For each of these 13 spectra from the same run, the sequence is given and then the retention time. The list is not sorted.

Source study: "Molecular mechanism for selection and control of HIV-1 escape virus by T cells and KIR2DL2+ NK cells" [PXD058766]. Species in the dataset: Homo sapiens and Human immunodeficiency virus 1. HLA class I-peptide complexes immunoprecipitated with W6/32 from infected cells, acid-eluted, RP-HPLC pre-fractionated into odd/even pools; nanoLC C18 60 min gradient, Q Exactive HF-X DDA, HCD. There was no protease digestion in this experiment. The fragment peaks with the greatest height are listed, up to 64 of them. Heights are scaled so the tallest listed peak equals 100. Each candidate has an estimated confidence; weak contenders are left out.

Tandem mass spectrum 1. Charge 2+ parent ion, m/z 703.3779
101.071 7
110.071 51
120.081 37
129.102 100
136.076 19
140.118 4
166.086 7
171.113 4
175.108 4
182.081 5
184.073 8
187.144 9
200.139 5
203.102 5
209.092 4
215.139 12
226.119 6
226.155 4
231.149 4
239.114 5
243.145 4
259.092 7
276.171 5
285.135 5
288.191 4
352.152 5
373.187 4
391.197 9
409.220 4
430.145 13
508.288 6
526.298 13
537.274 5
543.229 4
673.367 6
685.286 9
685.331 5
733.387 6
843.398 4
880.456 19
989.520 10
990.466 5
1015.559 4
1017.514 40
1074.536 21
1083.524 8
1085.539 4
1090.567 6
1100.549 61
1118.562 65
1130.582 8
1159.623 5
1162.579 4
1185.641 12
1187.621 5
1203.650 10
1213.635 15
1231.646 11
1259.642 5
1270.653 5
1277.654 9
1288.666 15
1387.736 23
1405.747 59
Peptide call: KFDTQLFHTIGV
Probability: 99%
Peaks accounted for: [(101.071, "Imm-Q"), (110.071, "Imm-H"), (120.081, "Imm-F"), (171.113, "internal IG"), (175.108, "y2"), (187.144, "internal TI-CO"), (215.139, "internal TI"), (239.114, "internal HT"), (276.171, "b2"), (285.135, "internal FH"), (288.191, "y3"), (373.187, "b3-H2O"), (391.197, "b3"), (409.220, "internal HTIG"), (526.298, "y5"), (673.367, "y6"), (733.387, "b6"), (880.456, "b7"), (989.520, "a8"), (1015.559, "y9"), (1017.514, "b8"), (1090.567, "a9"), (1100.549, "b9-H2O"), (1118.562, "b9"), (1130.582, "y10"), (1203.650, "a10"), (1213.635, "b10-H2O"), (1231.646, "b10"), (1259.642, "y11-H2O"), (1270.653, "b11-H2O"), (1277.654, "y11"), (1288.666, "b11"), (1405.747, "precursor")]
RT (min): 61.7

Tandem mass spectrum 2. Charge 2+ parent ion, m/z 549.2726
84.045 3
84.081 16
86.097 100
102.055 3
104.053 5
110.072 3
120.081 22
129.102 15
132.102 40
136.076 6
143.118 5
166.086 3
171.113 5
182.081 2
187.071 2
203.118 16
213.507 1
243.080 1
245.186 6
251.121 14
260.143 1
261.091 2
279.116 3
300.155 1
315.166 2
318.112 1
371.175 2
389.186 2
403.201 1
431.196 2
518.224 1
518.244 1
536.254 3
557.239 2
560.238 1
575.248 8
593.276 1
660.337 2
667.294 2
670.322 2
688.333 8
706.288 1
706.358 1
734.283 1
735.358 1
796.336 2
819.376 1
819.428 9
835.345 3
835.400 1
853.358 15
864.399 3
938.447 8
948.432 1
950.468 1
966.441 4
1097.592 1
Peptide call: FMKEMEGLL
Probability: 99%
Peaks accounted for: [(84.045, "Imm-E-H2O"), (84.081, "Imm-K-NH3"), (86.097, "Imm-L/I"), (102.055, "Imm-E"), (104.053, "Imm-M"), (120.081, "Imm-F"), (132.102, "y1"), (143.118, "internal GL-CO"), (171.113, "internal GL"), (187.071, "internal EG"), (243.080, "internal EM-H2O"), (245.186, "y2"), (251.121, "a2"), (260.143, "internal MK"), (261.091, "internal EM"), (279.116, "b2"), (300.155, "internal EGL"), (318.112, "internal MEG"), (371.175, "internal MKE-H2O"), (389.186, "internal MKE"), (431.196, "internal MEGL"), (518.224, "internal KEME"), (518.244, "b4-H2O"), (536.254, "b4"), (667.294, "b5"), (796.336, "b6"), (819.428, "y7"), (835.345, "b7-H2O"), (853.358, "b7"), (938.447, "a8"), (948.432, "b8-H2O"), (950.468, "y8"), (966.441, "b8")]
RT (min): 63.8

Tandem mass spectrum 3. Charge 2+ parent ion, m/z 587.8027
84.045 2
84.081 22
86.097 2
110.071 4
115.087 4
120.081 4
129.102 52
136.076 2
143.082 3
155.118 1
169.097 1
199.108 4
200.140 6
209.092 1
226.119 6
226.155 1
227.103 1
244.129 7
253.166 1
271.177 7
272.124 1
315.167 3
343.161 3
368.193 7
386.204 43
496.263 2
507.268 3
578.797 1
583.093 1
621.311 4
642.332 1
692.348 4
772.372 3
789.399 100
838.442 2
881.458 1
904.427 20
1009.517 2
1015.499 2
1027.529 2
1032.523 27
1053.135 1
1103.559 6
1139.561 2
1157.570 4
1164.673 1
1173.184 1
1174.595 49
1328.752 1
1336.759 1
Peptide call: AAKDPANGRQF
Probability: 99%
Peaks accounted for: [(84.045, "Imm-Q-NH3"), (84.081, "Imm-K-NH3"), (115.087, "a2"), (120.081, "Imm-F"), (143.082, "b2"), (169.097, "internal PA"), (200.140, "internal AK"), (244.129, "internal KD"), (253.166, "b3-H2O"), (271.177, "b3"), (315.167, "internal AKD"), (368.193, "b4-H2O"), (386.204, "b4"), (496.263, "internal PANGR"), (507.268, "y4"), (578.797, "precursor-H2O^2+"), (621.311, "y5"), (692.348, "y6"), (772.372, "y7-NH3"), (789.399, "y7"), (881.458, "b9"), (904.427, "y8"), (1009.517, "b10"), (1015.499, "y9-NH3"), (1032.523, "y9"), (1103.559, "y10"), (1174.595, "precursor")]
RT (min): 28.6

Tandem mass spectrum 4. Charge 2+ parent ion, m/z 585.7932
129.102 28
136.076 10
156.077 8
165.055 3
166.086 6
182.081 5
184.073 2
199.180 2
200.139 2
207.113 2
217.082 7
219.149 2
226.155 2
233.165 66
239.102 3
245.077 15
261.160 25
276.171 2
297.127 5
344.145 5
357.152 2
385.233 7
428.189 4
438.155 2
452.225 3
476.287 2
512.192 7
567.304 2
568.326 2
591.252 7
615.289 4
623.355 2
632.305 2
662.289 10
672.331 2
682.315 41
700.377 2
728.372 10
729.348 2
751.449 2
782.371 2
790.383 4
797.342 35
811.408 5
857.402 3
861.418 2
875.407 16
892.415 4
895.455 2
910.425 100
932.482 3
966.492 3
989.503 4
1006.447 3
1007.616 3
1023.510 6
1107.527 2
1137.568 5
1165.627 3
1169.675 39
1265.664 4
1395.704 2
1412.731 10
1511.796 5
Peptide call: FIIDTRDAGY
Probability: 99%
Peaks accounted for: [(136.076, "Imm-Y"), (182.081, "y1"), (217.082, "internal DT"), (233.165, "a2"), (239.102, "y2"), (261.160, "b2"), (682.315, "y6"), (797.342, "y7"), (892.415, "y8-H2O"), (910.425, "y8"), (932.482, "b8"), (989.503, "b9"), (1023.510, "y9")]
RT (min): 58.1

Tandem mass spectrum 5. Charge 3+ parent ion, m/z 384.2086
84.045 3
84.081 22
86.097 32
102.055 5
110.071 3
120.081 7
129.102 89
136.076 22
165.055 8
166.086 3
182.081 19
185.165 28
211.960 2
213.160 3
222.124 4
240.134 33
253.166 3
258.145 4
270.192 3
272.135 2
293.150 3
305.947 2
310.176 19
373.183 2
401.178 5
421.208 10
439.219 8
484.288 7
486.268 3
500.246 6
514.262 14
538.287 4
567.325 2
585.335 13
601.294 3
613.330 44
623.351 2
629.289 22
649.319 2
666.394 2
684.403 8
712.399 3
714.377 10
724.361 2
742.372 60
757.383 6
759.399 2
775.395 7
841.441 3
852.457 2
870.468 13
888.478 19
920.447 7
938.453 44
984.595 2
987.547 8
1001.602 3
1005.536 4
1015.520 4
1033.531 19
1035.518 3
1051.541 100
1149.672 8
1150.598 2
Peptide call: VIRDEVEKY
Probability: 99%
Peaks accounted for: [(84.045, "Imm-E-H2O"), (84.081, "Imm-K-NH3"), (86.097, "Imm-L/I"), (102.055, "Imm-E"), (136.076, "Imm-Y"), (182.081, "y1"), (185.165, "a2"), (213.160, "b2"), (240.134, "internal EK-H2O"), (258.145, "internal EK"), (270.192, "internal IR"), (272.135, "internal RD"), (293.150, "y2-NH3"), (310.176, "y2"), (401.178, "internal RDE"), (421.208, "y3-H2O"), (439.219, "y3"), (484.288, "b4"), (500.246, "internal RDEV"), (514.262, "internal IRDE"), (538.287, "y4"), (585.335, "a5"), (613.330, "b5"), (649.319, "y5-H2O"), (684.403, "a6"), (712.399, "b6"), (841.441, "b7"), (920.447, "y7-H2O"), (938.453, "y7"), (1033.531, "y8-H2O"), (1051.541, "y8")]
RT (min): 34.9

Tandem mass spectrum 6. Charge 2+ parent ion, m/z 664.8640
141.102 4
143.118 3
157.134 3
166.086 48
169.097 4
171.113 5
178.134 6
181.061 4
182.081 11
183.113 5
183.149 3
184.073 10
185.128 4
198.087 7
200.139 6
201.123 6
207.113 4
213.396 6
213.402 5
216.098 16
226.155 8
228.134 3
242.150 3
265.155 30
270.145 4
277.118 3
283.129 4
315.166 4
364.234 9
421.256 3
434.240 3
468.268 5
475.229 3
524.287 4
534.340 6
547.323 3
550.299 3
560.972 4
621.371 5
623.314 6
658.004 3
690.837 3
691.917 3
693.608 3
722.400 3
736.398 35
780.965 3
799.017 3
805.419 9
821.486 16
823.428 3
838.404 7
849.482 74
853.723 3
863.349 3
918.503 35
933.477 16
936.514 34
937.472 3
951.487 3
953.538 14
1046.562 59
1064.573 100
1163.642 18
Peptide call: LIHGLSDLSQVF
Probability: 99%
Peaks accounted for: [(143.118, "internal GL-CO"), (166.086, "y1"), (171.113, "internal GL"), (183.113, "internal LS-H2O"), (198.087, "internal SQ-H2O"), (200.139, "internal QV-CO"), (201.123, "internal LS"), (216.098, "internal SQ"), (228.134, "internal QV"), (265.155, "y2"), (315.166, "internal SQV"), (364.234, "b3"), (421.256, "b4"), (534.340, "b5"), (621.371, "b6"), (736.398, "b7"), (821.486, "a8"), (849.482, "b8"), (918.503, "b9-H2O"), (936.514, "b9"), (1046.562, "b10-H2O"), (1064.573, "b10"), (1163.642, "b11")]
RT (min): 73.3

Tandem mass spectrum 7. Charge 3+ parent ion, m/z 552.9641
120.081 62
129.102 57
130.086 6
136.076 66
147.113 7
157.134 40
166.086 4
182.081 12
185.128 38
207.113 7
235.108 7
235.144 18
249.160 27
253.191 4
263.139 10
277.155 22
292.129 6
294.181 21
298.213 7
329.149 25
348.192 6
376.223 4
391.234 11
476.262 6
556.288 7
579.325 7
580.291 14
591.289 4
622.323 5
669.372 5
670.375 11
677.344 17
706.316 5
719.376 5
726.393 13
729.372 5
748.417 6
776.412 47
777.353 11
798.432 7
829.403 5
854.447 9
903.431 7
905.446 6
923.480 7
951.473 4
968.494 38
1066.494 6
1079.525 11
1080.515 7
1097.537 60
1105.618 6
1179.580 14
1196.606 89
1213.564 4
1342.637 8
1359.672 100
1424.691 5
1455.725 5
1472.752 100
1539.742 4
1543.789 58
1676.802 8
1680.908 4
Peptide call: LALYVENQFREFK
Probability: 99%
Peaks accounted for: [(120.081, "Imm-F"), (129.102, "y1-H2O"), (130.086, "y1-NH3"), (136.076, "Imm-Y"), (147.113, "y1"), (157.134, "a2"), (185.128, "b2"), (277.155, "y2-NH3"), (294.181, "y2"), (298.213, "b3"), (348.192, "internal ALY"), (376.223, "internal LYV"), (579.325, "y4"), (580.291, "internal FREF"), (726.393, "y5"), (854.447, "y6"), (951.473, "y7-NH3"), (968.494, "y7"), (1079.525, "y8-H2O"), (1080.515, "y8-NH3"), (1097.537, "y8"), (1179.580, "y9-NH3"), (1196.606, "y9"), (1342.637, "y10-NH3"), (1359.672, "y10"), (1455.725, "y11-NH3"), (1472.752, "y11"), (1543.789, "y12")]
Further peaks fit a co-eluting peptide: GVILFHETLYQKADDGRPF [z=4] - y1 166.086, y2 263.139, y4 476.262, y5 591.289, y6 706.316, y7 777.353, y8 905.446, y13 1539.742, y14 1676.802
RT (min): 58.1

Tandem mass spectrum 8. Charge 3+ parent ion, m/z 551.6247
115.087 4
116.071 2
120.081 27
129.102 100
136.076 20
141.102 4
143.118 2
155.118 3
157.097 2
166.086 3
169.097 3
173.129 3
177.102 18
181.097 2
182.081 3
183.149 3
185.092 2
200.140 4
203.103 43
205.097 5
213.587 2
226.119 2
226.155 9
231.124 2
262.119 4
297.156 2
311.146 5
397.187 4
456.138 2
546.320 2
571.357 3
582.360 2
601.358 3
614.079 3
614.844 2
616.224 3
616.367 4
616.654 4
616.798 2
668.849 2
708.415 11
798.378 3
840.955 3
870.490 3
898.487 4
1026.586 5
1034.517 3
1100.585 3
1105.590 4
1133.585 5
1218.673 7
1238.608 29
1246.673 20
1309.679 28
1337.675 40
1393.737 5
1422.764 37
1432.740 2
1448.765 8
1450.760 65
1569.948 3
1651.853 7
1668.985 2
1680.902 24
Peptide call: GFGYKGSTFHRVIPS
Probability: 99%
Peaks accounted for: [(120.081, "Imm-F"), (136.076, "Imm-Y"), (177.102, "a2"), (185.092, "y2-H2O"), (203.103, "y2"), (205.097, "b2"), (262.119, "b3"), (571.357, "y5"), (614.844, "y11^2+"), (708.415, "y6"), (798.378, "b8"), (1100.585, "y10"), (1238.608, "b11"), (1309.679, "a12"), (1337.675, "b12"), (1422.764, "a13"), (1432.740, "b13-H2O"), (1448.765, "y13"), (1450.760, "b13")]
RT (min): 42.5

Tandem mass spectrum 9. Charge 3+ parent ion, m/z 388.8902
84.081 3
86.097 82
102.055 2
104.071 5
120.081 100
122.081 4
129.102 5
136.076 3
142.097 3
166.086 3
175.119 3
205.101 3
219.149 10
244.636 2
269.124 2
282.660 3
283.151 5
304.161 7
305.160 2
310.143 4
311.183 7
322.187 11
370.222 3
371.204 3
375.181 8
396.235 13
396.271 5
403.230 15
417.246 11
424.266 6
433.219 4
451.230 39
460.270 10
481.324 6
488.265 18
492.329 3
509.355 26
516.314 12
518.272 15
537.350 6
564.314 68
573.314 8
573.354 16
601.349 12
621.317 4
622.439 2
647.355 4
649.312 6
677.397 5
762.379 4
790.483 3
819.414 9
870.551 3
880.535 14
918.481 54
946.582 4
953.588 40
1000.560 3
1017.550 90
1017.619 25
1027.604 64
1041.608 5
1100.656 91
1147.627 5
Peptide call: M[Oxidation]ARLILERF
Probability: 99%
Peaks accounted for: [(86.097, "Imm-L/I"), (102.055, "Imm-E"), (120.081, "Imm-F"), (166.086, "y1"), (244.636, "b4^2+"), (282.660, "y4^2+"), (305.160, "y2-NH3"), (311.183, "b3-CH4SO"), (322.187, "y2"), (375.181, "b3"), (424.266, "b4-CH4SO"), (433.219, "y3-H2O"), (451.230, "y3"), (460.270, "a4"), (488.265, "b4"), (537.350, "b5-CH4SO"), (564.314, "y4"), (573.354, "a5"), (601.349, "b5"), (677.397, "y5"), (790.483, "y6"), (946.582, "y7"), (1017.619, "y8")]
Further peaks fit a co-eluting peptide: FVRDMIREV [z=3] - y3 403.230, y4 516.314, b4 518.272, y5 647.355, b5 649.312, y6 762.379, y7 918.481, y8 1017.550
RT (min): 48.6

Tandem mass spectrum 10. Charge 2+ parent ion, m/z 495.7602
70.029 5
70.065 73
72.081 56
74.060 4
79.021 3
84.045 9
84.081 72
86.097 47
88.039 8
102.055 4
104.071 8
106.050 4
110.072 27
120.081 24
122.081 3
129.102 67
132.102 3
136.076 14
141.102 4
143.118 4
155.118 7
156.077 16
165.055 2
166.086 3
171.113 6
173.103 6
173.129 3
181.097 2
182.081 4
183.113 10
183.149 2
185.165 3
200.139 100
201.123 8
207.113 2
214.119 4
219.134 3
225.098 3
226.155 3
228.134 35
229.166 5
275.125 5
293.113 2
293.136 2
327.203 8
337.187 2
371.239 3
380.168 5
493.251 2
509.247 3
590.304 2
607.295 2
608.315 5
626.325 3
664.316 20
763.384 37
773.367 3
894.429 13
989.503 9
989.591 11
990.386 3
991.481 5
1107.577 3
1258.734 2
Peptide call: NIVGNISHH
Probability: 99%
Peaks accounted for: [(72.081, "Imm-V"), (86.097, "Imm-L/I"), (110.072, "Imm-H"), (156.077, "y1"), (173.129, "internal IS-CO"), (183.113, "internal IS-H2O"), (200.139, "a2"), (201.123, "internal IS"), (225.098, "internal SH"), (228.134, "b2"), (275.125, "y2-H2O"), (293.136, "y2"), (327.203, "b3"), (380.168, "y3"), (493.251, "y4"), (607.295, "y5"), (664.316, "y6"), (763.384, "y7")]
RT (min): 33.1

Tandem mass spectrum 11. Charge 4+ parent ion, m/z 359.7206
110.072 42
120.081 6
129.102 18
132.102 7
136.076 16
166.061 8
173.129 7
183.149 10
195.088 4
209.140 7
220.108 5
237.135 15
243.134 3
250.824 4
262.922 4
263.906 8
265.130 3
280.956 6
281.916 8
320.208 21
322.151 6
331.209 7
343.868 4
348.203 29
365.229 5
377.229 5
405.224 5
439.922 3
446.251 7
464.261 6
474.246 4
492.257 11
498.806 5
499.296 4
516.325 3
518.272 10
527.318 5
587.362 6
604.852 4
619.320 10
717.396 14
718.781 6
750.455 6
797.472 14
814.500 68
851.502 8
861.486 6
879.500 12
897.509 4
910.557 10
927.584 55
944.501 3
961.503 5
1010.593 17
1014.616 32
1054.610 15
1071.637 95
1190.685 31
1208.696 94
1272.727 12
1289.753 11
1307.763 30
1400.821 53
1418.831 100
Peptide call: KVHGSLARAGKVRG
Probability: 99%
Peaks accounted for: [(110.072, "Imm-H"), (195.088, "internal HG"), (209.140, "internal VH-CO"), (237.135, "internal VH"), (331.209, "y3"), (348.203, "b3-NH3"), (365.229, "b3"), (405.224, "b4-NH3"), (492.257, "b5-NH3"), (498.806, "y10-H2O^2+"), (499.296, "y5-NH3"), (516.325, "y5"), (527.318, "y11-H2O^2+"), (587.362, "y6"), (604.852, "y12^2+"), (797.472, "y8-NH3"), (814.500, "y8"), (910.557, "y9-NH3"), (927.584, "y9"), (1014.616, "y10"), (1054.610, "y11-NH3"), (1071.637, "y11"), (1190.685, "y12-H2O"), (1208.696, "y12"), (1289.753, "y13-H2O"), (1307.763, "y13")]
RT (min): 23.8

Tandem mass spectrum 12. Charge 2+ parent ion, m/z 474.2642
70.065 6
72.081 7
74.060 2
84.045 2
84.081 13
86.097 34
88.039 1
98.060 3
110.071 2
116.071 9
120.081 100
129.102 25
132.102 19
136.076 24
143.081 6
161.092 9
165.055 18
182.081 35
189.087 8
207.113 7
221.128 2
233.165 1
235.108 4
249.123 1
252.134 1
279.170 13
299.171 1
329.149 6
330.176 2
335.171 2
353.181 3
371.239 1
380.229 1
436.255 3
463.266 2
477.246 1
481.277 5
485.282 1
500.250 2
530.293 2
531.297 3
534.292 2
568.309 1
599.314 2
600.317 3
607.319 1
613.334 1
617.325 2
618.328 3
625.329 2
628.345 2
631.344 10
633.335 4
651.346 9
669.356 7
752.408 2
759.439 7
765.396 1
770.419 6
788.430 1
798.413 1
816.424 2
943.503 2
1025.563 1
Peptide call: STKPPGTFL
Probability: 99%
Peaks accounted for: [(70.065, "Imm-P"), (74.060, "Imm-T"), (84.081, "Imm-K-NH3"), (86.097, "Imm-L/I"), (120.081, "Imm-F"), (132.102, "y1"), (161.092, "a2"), (189.087, "b2"), (221.128, "internal TF-CO"), (249.123, "internal TF"), (252.134, "internal PPG"), (279.170, "y2"), (299.171, "b3-H2O"), (353.181, "internal PPGT"), (380.229, "internal KPPG"), (500.250, "internal PPGTF"), (534.292, "y5"), (568.309, "b6"), (613.334, "y6-H2O"), (631.344, "y6"), (651.346, "b7-H2O"), (669.356, "b7"), (759.439, "y7"), (788.430, "a8"), (798.413, "b8-H2O"), (816.424, "b8")]
RT (min): 45.3

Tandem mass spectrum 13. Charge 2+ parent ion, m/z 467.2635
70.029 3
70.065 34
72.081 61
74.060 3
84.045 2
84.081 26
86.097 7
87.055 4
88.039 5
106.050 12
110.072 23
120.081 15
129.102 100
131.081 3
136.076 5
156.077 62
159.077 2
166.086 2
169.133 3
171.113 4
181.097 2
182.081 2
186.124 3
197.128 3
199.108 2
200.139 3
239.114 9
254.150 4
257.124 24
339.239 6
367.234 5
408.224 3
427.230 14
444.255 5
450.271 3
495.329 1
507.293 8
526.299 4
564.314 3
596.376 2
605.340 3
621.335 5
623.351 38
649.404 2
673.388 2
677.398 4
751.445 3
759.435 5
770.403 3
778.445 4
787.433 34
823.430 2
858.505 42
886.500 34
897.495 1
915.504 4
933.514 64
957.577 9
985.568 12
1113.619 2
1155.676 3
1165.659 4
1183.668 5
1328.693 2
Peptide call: [Gln->pyro-Glu]-QAKPVGITH
Probability: 99%
Peaks accounted for: [(70.065, "Imm-P"), (72.081, "Imm-V"), (74.060, "Imm-T"), (84.045, "a1"), (84.081, "Imm-K-NH3"), (86.097, "Imm-L/I"), (110.072, "Imm-H"), (156.077, "y1"), (169.133, "internal PV-CO"), (171.113, "internal GI"), (197.128, "internal PV"), (200.139, "internal AK"), (239.114, "y2-H2O"), (254.150, "b5^2+"), (257.124, "y2"), (367.234, "internal PVGI"), (408.224, "b4"), (427.230, "y4"), (507.293, "b5"), (526.299, "y5"), (564.314, "b6"), (605.340, "y6-H2O"), (623.351, "y6"), (649.404, "a7"), (677.398, "b7"), (751.445, "y7"), (778.445, "b8"), (933.514, "precursor")]
RT (min): 34.9